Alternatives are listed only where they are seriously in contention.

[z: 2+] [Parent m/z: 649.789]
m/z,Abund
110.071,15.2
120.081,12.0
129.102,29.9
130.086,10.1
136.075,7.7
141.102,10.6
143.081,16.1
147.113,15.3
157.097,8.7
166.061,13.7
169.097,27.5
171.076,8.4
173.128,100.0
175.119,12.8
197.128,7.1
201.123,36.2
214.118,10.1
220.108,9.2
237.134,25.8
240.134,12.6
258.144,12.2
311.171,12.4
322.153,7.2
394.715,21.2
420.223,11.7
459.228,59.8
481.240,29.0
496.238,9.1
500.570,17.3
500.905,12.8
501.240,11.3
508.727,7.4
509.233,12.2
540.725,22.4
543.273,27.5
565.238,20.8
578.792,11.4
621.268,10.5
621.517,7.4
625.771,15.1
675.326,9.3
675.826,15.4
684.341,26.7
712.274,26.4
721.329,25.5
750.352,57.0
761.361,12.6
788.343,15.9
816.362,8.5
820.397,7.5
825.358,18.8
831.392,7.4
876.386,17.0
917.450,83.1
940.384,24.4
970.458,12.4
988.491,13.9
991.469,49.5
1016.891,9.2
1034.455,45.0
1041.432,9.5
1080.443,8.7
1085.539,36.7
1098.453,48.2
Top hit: SLGTDLM(ox)NEM(ox)R
Probability: 99%
PTMs: oxidation on M7 and oxidation on M10
Formula: C50H87N15O21S2
Bonds covered: 8 of 10
Precursor neutral mass: 1297.563 Da
Residues whose order the peaks leave open: S1-L2, N8-E9
Fragment annotation: a2 = 173.128; y1 = 175.119; b2 = 201.123; b3-H2O = 240.134; b3 = 258.144; y2 = 322.153; y4-CH4SO = 501.240; y9-H2O 2+ = 540.725; y4 = 565.238; y5 = 712.274; y6-CH4SO = 761.361; y6 = 825.358; y7-CH4SO = 876.386; y7 = 940.384; y9-CH4SO = 1034.455; y8 = 1041.432; y9-H2O = 1080.443; y9 = 1098.453

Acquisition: The sample was sourced from Homo sapiens. Conditions of this sample: material: laser-microdissected glomeruli from FFPE kidney allograft biopsy. The sample was digested using trypsin. Acquired on Orbitrap Fusion Lumos.